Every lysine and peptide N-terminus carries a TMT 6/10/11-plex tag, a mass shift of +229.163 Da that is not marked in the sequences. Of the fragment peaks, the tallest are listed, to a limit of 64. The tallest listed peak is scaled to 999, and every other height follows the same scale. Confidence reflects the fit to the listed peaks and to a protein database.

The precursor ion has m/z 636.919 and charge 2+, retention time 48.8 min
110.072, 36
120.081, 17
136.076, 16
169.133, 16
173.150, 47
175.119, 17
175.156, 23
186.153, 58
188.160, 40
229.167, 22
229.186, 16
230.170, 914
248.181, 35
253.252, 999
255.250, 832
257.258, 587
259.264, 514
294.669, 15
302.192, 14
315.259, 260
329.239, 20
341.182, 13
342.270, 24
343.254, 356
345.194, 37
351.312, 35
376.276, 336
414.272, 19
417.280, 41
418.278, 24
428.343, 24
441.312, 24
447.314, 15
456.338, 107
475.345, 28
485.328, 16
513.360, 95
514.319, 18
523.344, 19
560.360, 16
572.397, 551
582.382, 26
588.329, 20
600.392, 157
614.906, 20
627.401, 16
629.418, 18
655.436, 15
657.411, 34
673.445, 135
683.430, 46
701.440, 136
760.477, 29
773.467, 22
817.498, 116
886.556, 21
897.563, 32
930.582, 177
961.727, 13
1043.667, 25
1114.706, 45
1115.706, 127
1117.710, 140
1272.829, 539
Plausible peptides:
1. ILGSTPVK	firm
Modified residues: only the fixed ones
Monoisotopic mass: 1271.8219 Da
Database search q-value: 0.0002
Neutral mass: 1271.823 Da
Annotation: 230.170 -> whole tag | 315.259 -> a1+ | 343.254 -> b1+ | 376.276 -> y1+ | 428.343 -> a2+ | 456.338 -> b2+ | 475.345 -> y2+ | 513.360 -> b3+ | 572.397 -> y3+ | 582.382 -> b4-H2O+ | 600.392 -> b4+ | 655.436 -> y4-H2O+ | 673.445 -> y4+ | 683.430 -> b5-H2O+ | 701.440 -> b5+ | 760.477 -> y5+ | 817.498 -> y6+ | 897.563 -> b7+ | 930.582 -> y7+ | 1272.829 -> prec+

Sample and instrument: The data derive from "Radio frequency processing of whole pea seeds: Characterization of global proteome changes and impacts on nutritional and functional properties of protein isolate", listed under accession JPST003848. Species of origin: Lathyrus oleraceus subsp. oleraceus. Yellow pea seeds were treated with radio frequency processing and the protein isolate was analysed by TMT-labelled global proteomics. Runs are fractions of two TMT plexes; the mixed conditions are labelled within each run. The sample: material: seed protein isolate. The protein sample was treated with trypsin for digestion. Source instrument: Q Exactive.